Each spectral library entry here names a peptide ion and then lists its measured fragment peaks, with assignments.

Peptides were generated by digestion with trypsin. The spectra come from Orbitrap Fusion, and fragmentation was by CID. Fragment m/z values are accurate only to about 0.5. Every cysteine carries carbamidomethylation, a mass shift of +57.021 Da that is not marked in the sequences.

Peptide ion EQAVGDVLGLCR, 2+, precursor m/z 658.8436
240.1: 116 (b2-H2O), 260.2: 112
311.2: 428 (b3-H2O), 329.2: 111 (b3)
335.2: 256 (y2), 382.2: 278
410.2: 259 (b4-H2O), 428.1: 107 (b4)
448.2: 152 (y3), 505.3: 887 (y4)
506.2: 175 (y4 13C), 553.0: 134
571.0: 110, 582.3: 243 (b6-H2O)
586.2: 110, 599.4: 142
615.4: 143, 618.4: 561 (y5)
619.3: 220 (y5 13C), 623.2: 135
624.0: 373, 625.7: 173
629.3: 116, 630.3: 105
631.6: 105, 634.4: 131
635.3: 106, 640.7: 237
641.7: 261, 642.8: 194
645.4: 146, 646.1: 137
647.0: 349, 648.0: 122
648.9: 149, 649.6: 349 (parent-H2O(2+))
650.5: 188, 681.3: 319 (b7-H2O)
682.3: 123, 696.4: 95
700.7: 95, 717.4: 158 (y6)
744.2: 125, 771.7: 102
772.5: 113, 777.6: 102
778.5: 122, 785.1: 421
790.8: 194, 791.6: 139
793.5: 103, 794.5: 221 (b8-H2O)
795.4: 147, 812.4: 233 (b8)
819.6: 121, 828.8: 314
829.7: 149, 851.4: 176 (b9-H2O)
889.5: 999 (y8), 890.5: 353 (y8 13C)
891.5: 115, 899.6: 121
988.5: 211 (y9), 1059.6: 187 (y10)
Estimated confidence: 0.99